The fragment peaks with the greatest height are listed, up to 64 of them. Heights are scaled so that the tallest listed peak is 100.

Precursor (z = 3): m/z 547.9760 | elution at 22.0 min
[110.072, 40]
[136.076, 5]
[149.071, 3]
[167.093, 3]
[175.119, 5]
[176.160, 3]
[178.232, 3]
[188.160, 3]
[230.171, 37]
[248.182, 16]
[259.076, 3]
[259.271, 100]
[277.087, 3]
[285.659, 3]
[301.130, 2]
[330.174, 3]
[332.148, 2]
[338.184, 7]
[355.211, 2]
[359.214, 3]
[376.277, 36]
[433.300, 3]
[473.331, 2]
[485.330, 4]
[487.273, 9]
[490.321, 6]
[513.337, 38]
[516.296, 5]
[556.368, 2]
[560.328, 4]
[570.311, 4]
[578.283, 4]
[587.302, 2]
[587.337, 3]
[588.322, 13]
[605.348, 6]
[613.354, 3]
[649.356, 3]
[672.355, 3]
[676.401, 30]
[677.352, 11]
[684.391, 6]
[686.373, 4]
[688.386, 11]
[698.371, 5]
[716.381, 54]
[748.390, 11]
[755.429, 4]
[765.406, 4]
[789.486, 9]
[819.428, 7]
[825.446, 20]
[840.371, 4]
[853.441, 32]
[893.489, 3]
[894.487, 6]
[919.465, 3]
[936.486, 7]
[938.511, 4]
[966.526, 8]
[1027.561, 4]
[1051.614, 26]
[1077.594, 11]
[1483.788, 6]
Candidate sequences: {"(+229.16)-EQTQHLYHK(+229.16)": "99%"}
Mods: a TMT 6/10/11-plex tag on the N-terminus and a TMT 6/10/11-plex tag on K9; Chemical formula: C68[13C]8H118N18[15N]2O20; Calculated monoisotopic mass: 1640.9040 Da; Bond coverage: 8 of 8; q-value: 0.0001; From protein: General stress protein 16O (yocK, P80872); Taxon: Bacillus subtilis; Measured neutral mass: 1640.906 Da; Order not shown by the fragments: none
Fragment matches:
716.381  b4
110.072  imm. H
513.337  y2
230.171  cleaved tag
376.277  y1
853.441  b5
676.401  y3
825.446  a5
588.322  b3
688.386  a4
789.486  y4
487.273  b2
966.526  b6
698.371  b4-H2O
136.076  imm. Y
560.328  a3
570.311  b3-H2O
359.214  b1
301.130  internal YH

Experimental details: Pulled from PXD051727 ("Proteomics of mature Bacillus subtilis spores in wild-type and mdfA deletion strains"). The biological material was derived from Bacillus subtilis PY79. Protein cleavage by trypsin. The instrument used was Orbitrap Fusion.